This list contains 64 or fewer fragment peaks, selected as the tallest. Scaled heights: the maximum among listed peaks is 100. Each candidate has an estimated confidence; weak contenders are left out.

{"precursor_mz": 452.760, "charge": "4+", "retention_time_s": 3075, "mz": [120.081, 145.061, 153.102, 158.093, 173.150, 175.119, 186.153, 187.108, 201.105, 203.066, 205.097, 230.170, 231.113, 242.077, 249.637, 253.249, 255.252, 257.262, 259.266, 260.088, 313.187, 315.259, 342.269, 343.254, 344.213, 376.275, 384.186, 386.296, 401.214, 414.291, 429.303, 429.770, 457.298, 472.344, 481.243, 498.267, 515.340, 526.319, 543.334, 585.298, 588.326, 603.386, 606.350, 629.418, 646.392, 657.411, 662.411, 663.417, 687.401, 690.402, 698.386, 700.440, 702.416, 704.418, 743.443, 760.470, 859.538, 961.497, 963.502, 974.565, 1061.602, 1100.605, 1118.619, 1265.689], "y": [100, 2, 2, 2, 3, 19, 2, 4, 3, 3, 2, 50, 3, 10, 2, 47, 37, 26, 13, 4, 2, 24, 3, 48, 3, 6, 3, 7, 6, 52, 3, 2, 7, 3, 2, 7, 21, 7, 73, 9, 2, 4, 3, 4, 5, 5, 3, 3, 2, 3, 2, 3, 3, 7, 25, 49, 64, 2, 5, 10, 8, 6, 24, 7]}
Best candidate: [TMT6plex]-IAEFGSDVPMK[TMT6plex]R - 0.99
Mods: a TMT 6/10/11-plex tag on the N-terminus and a TMT 6/10/11-plex tag on K11 | Elemental formula: C75[13C]8H136N18[15N]2O22S | Theoretical neutral mass: 1807.0068 Da | Matched intensity: 71% | Bonds covered: 10 of 11 | Precursor neutral mass: 1807.011 Da | Residues the ladder does not order: M10-K11
Explained peaks: 175.119 -> y1 +R, 663.417 -> y3 +MK[TMT6plex], 760.470 -> y4 +P, 859.538 -> y5 +V, 974.565 -> y6 +D, 1061.602 -> y7 +S, 1118.619 -> y8 +G, 1265.689 -> y9 +F, 343.254 -> b1 +[TMT6plex]-I, 414.291 -> b2 +A, 543.334 -> b3 +E, 690.402 -> b4 +F, 158.093 -> y1-17, 646.392 -> y3-17, 743.443 -> y4-17, 1100.605 -> y8-18, 315.259 -> a1, 386.296 -> a2, 515.340 -> a3, 662.411 -> a4, 145.061 -> int. GS, 203.066 -> int. SD, 205.097 -> int. FG, 242.077 -> int. GSD-18, 260.088 -> int. GSD, 120.081 -> immonium F, 230.170 -> whole tag
Apparently also in the isolation window: [TMT6plex]-GGLSIISPPER/3 at m/z 452.27, with 344.213 -> b2, 401.214 -> y3, 457.298 -> b3, 498.267 -> y4, 585.298 -> y5, 657.411 -> b5, 698.386 -> y6

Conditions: Sample: Lathyrus oleraceus subsp. oleraceus. Sample details: material: seed protein isolate. Cleavage enzyme: trypsin. Data were collected on Q Exactive.